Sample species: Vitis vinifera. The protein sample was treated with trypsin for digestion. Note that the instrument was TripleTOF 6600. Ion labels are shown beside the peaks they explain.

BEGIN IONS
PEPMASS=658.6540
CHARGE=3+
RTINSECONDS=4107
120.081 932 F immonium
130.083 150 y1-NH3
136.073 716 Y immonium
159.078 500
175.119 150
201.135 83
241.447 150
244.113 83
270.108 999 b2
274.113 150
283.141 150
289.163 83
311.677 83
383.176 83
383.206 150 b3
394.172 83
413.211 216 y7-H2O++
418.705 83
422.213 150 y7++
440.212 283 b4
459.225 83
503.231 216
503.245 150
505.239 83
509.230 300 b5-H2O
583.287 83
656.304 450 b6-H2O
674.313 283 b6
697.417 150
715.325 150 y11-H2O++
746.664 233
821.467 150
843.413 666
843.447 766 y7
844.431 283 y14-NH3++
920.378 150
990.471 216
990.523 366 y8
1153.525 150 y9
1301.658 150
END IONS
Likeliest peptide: (+26.02)-DQIGSFFYFPSLDFHK
Match probability: 0.40